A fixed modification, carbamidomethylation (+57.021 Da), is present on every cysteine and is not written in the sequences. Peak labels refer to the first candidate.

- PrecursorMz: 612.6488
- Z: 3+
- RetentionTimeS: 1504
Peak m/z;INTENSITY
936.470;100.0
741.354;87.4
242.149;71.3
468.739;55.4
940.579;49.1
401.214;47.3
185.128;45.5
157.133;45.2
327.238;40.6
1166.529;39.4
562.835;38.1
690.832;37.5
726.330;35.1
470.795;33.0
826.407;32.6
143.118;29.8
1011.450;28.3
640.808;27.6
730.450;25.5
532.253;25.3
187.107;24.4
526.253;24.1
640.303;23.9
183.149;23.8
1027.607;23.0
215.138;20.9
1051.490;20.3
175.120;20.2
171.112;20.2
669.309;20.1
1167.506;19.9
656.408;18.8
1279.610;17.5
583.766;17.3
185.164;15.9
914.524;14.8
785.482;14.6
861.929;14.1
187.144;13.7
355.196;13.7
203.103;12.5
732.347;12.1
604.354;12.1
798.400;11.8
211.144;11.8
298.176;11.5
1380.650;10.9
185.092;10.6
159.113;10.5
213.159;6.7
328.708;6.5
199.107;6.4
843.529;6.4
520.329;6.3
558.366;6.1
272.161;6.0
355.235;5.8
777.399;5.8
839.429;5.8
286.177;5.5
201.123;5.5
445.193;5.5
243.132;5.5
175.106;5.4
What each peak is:
143.118 → internal GI-CO
157.133 → a2+
171.112 → internal GI
175.106 → internal TT-CO
175.120 → y1+
183.149 → internal PL-CO
185.092 → internal TT-H2O
185.128 → b2+
187.144 → internal IT-CO
203.103 → internal TT
211.144 → internal PL
215.138 → internal IT
242.149 → b3+
272.161 → internal GIT
327.238 → a4+
355.235 → b4+
401.214 → y3+
445.193 → internal TLDD
468.739 → y8++
526.253 → y9++
532.253 → y4+
583.766 → y10++
640.303 → y11++
640.808 → y11++ isotope
669.309 → y5+
690.832 → y12++
726.330 → y6+
732.347 → y13-H2O++
741.354 → y13++
826.407 → y15++
839.429 → y7+
861.929 → y16++
936.470 → y8+
1051.490 → y9+
1166.529 → y10+
1279.610 → y11+
1380.650 → y12+
Proposed peptide: LAGITTLDDPLGHMPER (confident, 99%)
PTMs: none
Molecular formula: C79H130N22O26S
Precursor mass error: -0.1 ppm
Backbone bonds with an ion: 15 of 16
Organism: Homo sapiens

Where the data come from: Sample organism: Homo sapiens. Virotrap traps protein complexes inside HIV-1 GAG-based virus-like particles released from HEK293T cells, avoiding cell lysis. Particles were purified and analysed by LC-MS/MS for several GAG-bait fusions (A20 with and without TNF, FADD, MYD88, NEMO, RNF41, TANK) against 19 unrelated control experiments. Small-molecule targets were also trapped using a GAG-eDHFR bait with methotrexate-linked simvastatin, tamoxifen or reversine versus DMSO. Sample conditions: strain: HEK293T; material: virus-like particles; genotype: GAG-MYD88 bait. Ions fragmented via HCD.